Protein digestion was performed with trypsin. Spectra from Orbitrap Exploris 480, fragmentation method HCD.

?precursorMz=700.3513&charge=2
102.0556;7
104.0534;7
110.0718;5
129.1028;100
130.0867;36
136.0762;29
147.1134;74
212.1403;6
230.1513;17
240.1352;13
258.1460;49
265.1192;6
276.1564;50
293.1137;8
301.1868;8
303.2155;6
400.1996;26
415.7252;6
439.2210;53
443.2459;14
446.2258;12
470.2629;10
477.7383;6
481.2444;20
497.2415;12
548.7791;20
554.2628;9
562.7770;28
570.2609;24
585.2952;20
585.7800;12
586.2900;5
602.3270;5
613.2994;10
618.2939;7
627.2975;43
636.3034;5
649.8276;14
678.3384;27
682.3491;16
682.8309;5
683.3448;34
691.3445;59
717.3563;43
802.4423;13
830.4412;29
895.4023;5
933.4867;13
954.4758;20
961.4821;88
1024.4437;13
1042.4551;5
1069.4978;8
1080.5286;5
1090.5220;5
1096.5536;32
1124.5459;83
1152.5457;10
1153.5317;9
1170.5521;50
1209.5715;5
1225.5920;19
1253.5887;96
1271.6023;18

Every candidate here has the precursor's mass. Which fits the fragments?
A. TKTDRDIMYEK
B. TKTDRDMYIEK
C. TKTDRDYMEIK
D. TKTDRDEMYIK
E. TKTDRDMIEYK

A, TKTDRDIMYEK. Counting the matched b and y ions gives 23 for A, 17 for B, 14 for C, 14 for D and 18 for E.

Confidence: 0.99
Fragment assignments:
  147.1134 y1
  276.1564 y2
  439.2210 y3
  570.2609 y4
  683.3448 y5
  954.4758 y7
  477.7383 y7^2
  1069.4978 y8
  1170.5521 y9
  585.7800 y9^2
  649.8276 y10^2
  230.1513 b2
  446.2258 b4
  602.3270 b5
  717.3563 b6
  830.4412 b7
  415.7252 b7^2
  961.4821 b8
  481.2444 b8^2
  1124.5459 b9
  562.7770 b9^2
  1253.5887 b10
  627.2975 b10^2
  129.1028 y1-18
  130.0867 y1-17
  258.1460 y2-18
  1152.5457 y9-18
  1153.5317 y9-17
  212.1403 b2-18
  554.2628 b9-17^2
  618.2939 b10-18^2
  802.4423 a7
  933.4867 a8
  1096.5536 a9
  1225.5920 a10
  691.3445 precursor-18^2
  265.1192 internal YE-28
  293.1137 internal YE
  102.0556 immonium E
  104.0534 immonium M
  136.0762 immonium Y